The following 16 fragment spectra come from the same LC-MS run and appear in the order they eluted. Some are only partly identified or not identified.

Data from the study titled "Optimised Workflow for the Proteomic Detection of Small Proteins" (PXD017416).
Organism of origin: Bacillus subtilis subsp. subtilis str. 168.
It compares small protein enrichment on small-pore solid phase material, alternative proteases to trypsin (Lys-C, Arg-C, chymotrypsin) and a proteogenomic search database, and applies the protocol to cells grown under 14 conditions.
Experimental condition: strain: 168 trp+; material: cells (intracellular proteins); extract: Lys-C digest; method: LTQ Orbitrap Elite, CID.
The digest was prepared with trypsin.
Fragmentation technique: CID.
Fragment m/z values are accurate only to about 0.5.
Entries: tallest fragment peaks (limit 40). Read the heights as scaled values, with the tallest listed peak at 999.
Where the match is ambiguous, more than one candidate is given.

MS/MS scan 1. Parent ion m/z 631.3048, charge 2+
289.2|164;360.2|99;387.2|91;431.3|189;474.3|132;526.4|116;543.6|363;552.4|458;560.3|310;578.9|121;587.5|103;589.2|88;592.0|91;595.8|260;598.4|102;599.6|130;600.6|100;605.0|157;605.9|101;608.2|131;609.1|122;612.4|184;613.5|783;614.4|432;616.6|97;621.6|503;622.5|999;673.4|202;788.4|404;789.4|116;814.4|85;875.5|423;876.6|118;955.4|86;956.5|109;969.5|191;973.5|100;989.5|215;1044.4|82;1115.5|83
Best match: ASNNSDLEAAAAK, 99%
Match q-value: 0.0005 | Source protein: Sporulation delaying protein C (sdpC, O34344) | Protein positions: 184-196 | Protein's organism: Bacillus subtilis
Interpreted peaks: 289.2 is y3, 360.2 is y4, 387.2 is b4, 431.3 is y5, 474.3 is b5, 552.4 is y11^2+, 560.3 is y6, 589.2 is b6, 595.8 is y12^2+, 622.5 is prec-18^2+, 673.4 is y7, 788.4 is y8, 789.4 is y8 M+1, 814.4 is b8-17, 875.5 is y9, 876.6 is y9 M+1, 955.4 is b10-18, 956.5 is b10-17, 973.5 is b10, 989.5 is y10, 1044.4 is b11, 1115.5 is b12

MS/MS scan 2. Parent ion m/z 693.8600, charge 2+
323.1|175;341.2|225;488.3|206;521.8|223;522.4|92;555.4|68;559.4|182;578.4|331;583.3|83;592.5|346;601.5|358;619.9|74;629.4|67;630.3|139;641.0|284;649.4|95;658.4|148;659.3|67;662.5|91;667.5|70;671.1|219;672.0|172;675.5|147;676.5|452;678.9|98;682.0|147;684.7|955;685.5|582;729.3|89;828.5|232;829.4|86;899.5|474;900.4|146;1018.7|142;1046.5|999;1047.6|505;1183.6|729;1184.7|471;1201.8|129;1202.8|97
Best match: not identified

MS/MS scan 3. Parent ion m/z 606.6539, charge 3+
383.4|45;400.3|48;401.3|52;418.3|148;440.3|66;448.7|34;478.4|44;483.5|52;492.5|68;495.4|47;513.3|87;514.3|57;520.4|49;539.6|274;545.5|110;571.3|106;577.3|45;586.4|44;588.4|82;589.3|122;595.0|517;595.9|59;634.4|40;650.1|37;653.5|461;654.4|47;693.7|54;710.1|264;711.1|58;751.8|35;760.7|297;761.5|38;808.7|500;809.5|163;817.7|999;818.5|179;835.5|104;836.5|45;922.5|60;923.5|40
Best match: ALNTLNRLSSNNSASQK, 99%
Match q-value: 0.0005 | Source protein: Flagellin (hag, P02968) | Protein positions: 9-25 | Protein's organism: Bacillus subtilis
Interpreted peaks: 400.3 is b4, 418.3 is y8^2+, 492.5 is b9^2+, 495.4 is b5-18, 513.3 is b5, 520.4 is y5, 545.5 is y15^3+, 634.4 is y6, 650.1 is b12^2+, 653.5 is y12^2+, 693.7 is b13^2+, 710.1 is y13^2+, 760.7 is y14^2+, 808.7 is y15-18^2+, 817.7 is y15^2+, 835.5 is y8, 922.5 is y9, 923.5 is y9 M+1

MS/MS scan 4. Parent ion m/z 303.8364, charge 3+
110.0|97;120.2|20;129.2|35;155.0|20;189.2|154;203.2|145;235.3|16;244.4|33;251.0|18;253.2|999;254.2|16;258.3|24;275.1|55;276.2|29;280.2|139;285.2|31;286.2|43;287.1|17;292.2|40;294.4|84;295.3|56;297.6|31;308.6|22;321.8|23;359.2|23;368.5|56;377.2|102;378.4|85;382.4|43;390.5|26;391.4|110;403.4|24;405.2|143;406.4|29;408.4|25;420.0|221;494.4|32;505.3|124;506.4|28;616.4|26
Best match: [+26.0157]-AGIHPNFK, 85%
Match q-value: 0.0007 | Source protein: Large ribosomal subunit protein bL31 (rpmE, Q03223) | Protein positions: 3-10 | Protein's organism: Bacillus subtilis
Interpreted peaks: 110.0 is immonium H, 120.2 is immonium F, 129.2 is y1-18, 155.0 is b2, 203.2 is b4^2+, 253.2 is y4^2+, 294.4 is y2, 321.8 is y5^2+, 382.4 is b7^2+, 405.2 is b4, 406.4 is b4 M+1, 408.4 is y3, 505.3 is y4, 506.4 is y4 M+1, 616.4 is b6

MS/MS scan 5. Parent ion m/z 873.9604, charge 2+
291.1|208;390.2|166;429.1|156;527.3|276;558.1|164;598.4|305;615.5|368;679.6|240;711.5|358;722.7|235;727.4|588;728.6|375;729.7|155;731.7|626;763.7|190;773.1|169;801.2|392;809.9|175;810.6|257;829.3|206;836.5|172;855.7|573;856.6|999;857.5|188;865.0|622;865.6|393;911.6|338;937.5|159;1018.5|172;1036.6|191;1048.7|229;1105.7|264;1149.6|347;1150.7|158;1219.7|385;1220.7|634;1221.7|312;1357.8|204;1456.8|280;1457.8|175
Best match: [+57.0215]-VELENGHTVLAHVSGK, 50%; VE[+57.0215]LENGHTVLAHVSGK, 20%
Too few site-determining ions to place the modification firmly.
Interpreted peaks for the first candidate: 291.1 is y3, 390.2 is y4, 527.3 is y5, 598.4 is y6, 679.6 is b12^2+, 711.5 is y7, 722.7 is y14-18^2+, 731.7 is y14^2+, 801.2 is b15^2+, 810.6 is y8, 836.5 is b7, 865.0 is prec-18^2+, 911.6 is y9, 937.5 is b8, 1018.5 is b9-18, 1036.6 is b9, 1048.7 is y10, 1105.7 is y11, 1149.6 is b10, 1150.7 is b10 M+1, 1219.7 is y12, 1220.7 is b11, 1221.7 is b11 M+1, 1357.8 is b12, 1456.8 is b13, 1457.8 is b13 M+1

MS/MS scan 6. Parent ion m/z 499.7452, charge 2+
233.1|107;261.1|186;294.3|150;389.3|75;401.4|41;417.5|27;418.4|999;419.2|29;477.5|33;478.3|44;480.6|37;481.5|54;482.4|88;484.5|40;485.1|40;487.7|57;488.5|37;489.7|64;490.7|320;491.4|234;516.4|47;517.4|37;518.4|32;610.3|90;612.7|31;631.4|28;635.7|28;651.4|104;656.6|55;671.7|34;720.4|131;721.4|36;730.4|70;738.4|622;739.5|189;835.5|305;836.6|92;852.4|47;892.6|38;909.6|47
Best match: YPSFDIQ[+0.9840]K, 98%
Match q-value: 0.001 | Source protein: Thiazole synthase (thiG, O31618) | Protein positions: 22-29 | Protein's organism: Bacillus subtilis
Interpreted peaks: 233.1 is a2, 261.1 is b2, 389.3 is y3, 418.4 is y7^2+, 490.7 is prec-18^2+, 610.3 is b5, 651.4 is y5, 720.4 is y6-18, 738.4 is y6, 739.5 is y6 M+1, 835.5 is y7, 836.6 is y7 M+1, 852.4 is b7

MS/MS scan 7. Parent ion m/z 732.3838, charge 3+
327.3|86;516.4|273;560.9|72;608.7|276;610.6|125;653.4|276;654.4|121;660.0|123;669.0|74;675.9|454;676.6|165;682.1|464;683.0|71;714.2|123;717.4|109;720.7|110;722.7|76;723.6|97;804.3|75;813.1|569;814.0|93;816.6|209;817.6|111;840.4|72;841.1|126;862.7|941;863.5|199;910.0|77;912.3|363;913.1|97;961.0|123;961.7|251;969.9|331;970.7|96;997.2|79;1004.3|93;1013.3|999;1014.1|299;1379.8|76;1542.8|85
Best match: unassigned

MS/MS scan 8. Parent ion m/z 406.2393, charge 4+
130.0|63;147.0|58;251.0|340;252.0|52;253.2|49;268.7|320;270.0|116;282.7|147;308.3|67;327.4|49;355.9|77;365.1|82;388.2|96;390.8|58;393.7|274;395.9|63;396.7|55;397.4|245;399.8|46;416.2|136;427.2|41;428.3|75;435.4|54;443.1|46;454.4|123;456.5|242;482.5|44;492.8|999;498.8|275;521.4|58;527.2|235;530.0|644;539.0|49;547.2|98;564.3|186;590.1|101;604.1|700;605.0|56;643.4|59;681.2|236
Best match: [+26.0157]-IRMHFIRILPGDK, 70%
Interpreted peaks: 130.0 is y1-17, 147.0 is y1, 282.7 is b4^2+, 399.8 is y7^2+, 416.2 is y4, 427.2 is b3, 454.4 is b11^3+, 456.5 is y8^2+, 492.8 is b12^3+, 530.0 is y9^2+, 547.2 is b8^2+ or b4-17, 564.3 is b4, 604.1 is b9^2+, 681.2 is b11^2+

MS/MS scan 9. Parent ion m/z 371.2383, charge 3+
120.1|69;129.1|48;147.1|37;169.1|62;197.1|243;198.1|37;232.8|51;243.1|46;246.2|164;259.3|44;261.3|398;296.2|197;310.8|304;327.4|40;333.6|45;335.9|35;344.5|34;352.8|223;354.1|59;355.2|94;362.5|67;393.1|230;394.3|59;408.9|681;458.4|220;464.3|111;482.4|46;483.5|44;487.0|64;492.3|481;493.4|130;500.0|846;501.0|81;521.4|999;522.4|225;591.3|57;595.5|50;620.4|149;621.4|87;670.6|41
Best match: [+26.0157]-LGVPVVFARK, 90%
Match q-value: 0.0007 | Source protein: Xanthine phosphoribosyltransferase (xpt, P42085) | Protein positions: 72-81 | Protein's organism: Bacillus subtilis
Interpreted peaks: 120.1 is immonium F, 129.1 is y1-18, 147.1 is y1, 169.1 is a2, 197.1 is b2, 261.3 is y4^2+, 296.2 is b3 or b6^2+, 310.8 is y5^2+, 393.1 is b4, 408.9 is y7^2+, 458.4 is y8^2+, 487.0 is y9^2+, 492.3 is b5, 493.4 is b5 M+1, 521.4 is y4, 522.4 is y4 M+1, 591.3 is b6, 620.4 is y5

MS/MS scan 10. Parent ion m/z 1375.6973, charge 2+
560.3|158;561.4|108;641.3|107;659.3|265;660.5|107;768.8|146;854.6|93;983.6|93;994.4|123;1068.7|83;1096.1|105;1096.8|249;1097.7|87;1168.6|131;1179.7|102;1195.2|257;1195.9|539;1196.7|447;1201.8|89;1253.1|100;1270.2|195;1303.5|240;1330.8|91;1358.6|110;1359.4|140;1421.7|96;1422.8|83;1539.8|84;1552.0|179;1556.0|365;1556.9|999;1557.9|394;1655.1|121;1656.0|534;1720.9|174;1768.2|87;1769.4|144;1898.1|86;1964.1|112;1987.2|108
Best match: NVGYSHPVEIVPEEGIEIEVPSQTK, 90%
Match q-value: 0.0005 | Source protein: Large ribosomal subunit protein uL6 (rplF, P46898) | Protein positions: 107-131 | Protein's organism: Bacillus subtilis
Interpreted peaks: 560.3 is y5, 641.3 is b6-17, 659.3 is y6, 660.5 is y6 M+1, 854.6 is b8, 983.6 is b9, 1068.7 is a10, 1096.1 is b20^2+, 1096.8 is b10, 1097.7 is b10 M+1, 1195.9 is b11, 1196.7 is b11 M+1, 1421.7 is b13, 1422.8 is b13 M+1, 1556.0 is y14, 1655.1 is y15, 1720.9 is b16, 1768.2 is y16

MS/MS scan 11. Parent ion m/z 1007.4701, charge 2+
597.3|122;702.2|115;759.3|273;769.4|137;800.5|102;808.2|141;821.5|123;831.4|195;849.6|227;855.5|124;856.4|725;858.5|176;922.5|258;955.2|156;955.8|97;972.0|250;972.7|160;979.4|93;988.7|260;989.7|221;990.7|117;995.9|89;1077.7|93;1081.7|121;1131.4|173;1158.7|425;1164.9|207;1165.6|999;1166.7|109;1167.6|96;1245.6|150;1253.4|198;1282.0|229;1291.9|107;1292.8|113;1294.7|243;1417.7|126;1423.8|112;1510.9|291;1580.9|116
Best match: GILGYSEEPLVSGDYN[+0.9840]GN[+0.9840]K, 95%
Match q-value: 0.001 | Source protein: Glyceraldehyde-3-phosphate dehydrogenase 1 (gapA, P09124) | Protein positions: 271-289 | Protein's organism: Bacillus subtilis
Interpreted peaks: 597.3 is y5, 769.4 is y7, 821.5 is a8, 831.4 is b8-18, 849.6 is b8, 856.4 is y8, 922.5 is y17^2+, 1158.7 is b11, 1165.6 is y11, 1166.7 is y11 M+1, 1245.6 is b12, 1294.7 is y12, 1417.7 is b14, 1423.8 is y13, 1510.9 is y14, 1580.9 is b15

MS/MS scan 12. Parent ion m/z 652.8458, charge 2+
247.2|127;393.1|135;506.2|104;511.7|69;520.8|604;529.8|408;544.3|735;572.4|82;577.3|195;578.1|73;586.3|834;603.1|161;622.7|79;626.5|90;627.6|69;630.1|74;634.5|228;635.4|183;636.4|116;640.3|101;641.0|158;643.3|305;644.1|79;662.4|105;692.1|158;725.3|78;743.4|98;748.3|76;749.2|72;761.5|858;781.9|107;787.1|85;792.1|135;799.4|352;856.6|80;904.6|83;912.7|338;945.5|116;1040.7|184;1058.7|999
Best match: [+57.0215]-DGYIRVPSILD, 65%; D[+57.0215]GYIRVPSILD, 10%
Too few site-determining ions to place the modification firmly.
Interpreted peaks for the first candidate: 247.2 is y2, 393.1 is b3, 506.2 is b4, 544.3 is y5, 586.3 is b10^2+, 643.3 is y6, 644.1 is y6 M+1, 662.4 is b5, 743.4 is b6-18, 761.5 is b6, 799.4 is y7, 912.7 is y8, 945.5 is b8, 1058.7 is b9

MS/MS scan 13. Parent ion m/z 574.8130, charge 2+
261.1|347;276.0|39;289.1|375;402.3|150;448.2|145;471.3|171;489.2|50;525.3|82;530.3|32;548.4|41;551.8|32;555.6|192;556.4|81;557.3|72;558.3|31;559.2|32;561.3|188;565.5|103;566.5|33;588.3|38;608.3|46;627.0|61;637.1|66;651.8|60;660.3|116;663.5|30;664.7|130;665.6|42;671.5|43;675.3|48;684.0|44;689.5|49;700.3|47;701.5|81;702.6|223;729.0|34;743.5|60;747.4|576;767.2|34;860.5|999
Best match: [+26.0157]-VYISVLGDEK, 55%
Interpreted peaks: 261.1 is a2, 289.1 is b2, 402.3 is b3, 448.2 is y4, 471.3 is b4-18, 489.2 is b4, 561.3 is y5, 588.3 is b5, 660.3 is y6, 701.5 is b6, 747.4 is y7, 860.5 is y8

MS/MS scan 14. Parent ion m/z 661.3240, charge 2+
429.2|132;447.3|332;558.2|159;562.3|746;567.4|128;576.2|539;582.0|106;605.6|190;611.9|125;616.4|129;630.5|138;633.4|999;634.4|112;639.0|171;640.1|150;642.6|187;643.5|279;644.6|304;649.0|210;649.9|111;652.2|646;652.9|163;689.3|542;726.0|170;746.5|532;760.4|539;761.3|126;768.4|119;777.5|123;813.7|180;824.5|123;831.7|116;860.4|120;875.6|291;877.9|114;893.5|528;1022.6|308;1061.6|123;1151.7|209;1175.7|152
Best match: GIEQ[+0.9840]FLADWNK, 99%
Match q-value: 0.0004 | Source protein: Transaldolase (tal, P19669) | Protein positions: 202-212 | Protein's organism: Bacillus subtilis
Interpreted peaks: 429.2 is b4, 447.3 is y3, 558.2 is b5-18, 562.3 is y4, 576.2 is b5, 616.4 is y5-17, 633.4 is y5, 634.4 is y5 M+1, 652.2 is prec-18^2+, 689.3 is b6, 746.5 is y6, 760.4 is b7, 761.3 is b7 M+1, 875.6 is b8 or y7-18, 893.5 is y7, 1022.6 is y8, 1061.6 is b9, 1151.7 is y9, 1175.7 is b10

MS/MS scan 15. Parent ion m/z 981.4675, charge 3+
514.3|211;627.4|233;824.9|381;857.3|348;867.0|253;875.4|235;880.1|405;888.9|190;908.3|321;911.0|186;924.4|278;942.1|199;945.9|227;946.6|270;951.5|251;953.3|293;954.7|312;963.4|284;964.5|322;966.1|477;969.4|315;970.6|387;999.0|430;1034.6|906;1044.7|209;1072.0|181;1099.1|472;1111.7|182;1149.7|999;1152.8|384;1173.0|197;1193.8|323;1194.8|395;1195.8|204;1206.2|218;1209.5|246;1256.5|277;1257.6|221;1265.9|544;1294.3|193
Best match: [+26.0157]-AGFETLTEAGYQPELAYFEC[+57.0215]LHELK, 35%
Interpreted peaks: 514.3 is b5-18, 627.4 is b6-18, 824.9 is y13^2+, 857.3 is b8-18, 875.4 is b8, 888.9 is y14^2+, 946.6 is b9, 970.6 is y15^2+, 999.0 is y16^2+, 1034.6 is y17^2+, 1099.1 is y18^2+, 1149.7 is y19^2+, 1152.8 is b20^2+, 1206.2 is y20^2+, 1209.5 is b21^2+, 1256.5 is y21^2+

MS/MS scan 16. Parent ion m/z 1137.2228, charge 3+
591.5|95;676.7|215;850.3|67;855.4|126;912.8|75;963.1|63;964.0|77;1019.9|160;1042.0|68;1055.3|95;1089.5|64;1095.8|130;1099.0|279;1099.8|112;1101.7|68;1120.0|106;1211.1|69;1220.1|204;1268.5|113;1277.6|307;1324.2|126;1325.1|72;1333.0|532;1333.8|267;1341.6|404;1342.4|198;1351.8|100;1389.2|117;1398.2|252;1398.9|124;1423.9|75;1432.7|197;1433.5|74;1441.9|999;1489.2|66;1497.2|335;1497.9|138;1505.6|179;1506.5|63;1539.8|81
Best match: ATDLQSIQDEISALTDEIDGISNRTEFN[+0.9840]GKK, 75%; ATDLQSIQDEISALTDEIDGISN[+0.9840]RTEFNGKK, 10%
Too few site-determining ions to place the modification firmly.
Source protein: Flagellin (hag, P02968) | Protein positions: 106-136 | Protein's organism: Bacillus subtilis
Interpreted peaks for the first candidate: 591.5 is y10^2+, 676.7 is y12^2+, 855.4 is y15^2+, 912.8 is y16^2+, 963.1 is y17^2+, 1019.9 is y18^2+, 1055.3 is y19^2+, 1089.5 is y20-18^2+, 1099.0 is y20^2+, 1101.7 is b10, 1220.1 is y22^2+, 1268.5 is y23-18^2+ or y23-17^2+, 1277.6 is y23^2+, 1341.6 is y24^2+, 1351.8 is y12, 1389.2 is y25-17^2+ or y25-18^2+, 1398.2 is y25^2+, 1505.6 is y27^2+, 1539.8 is b28^2+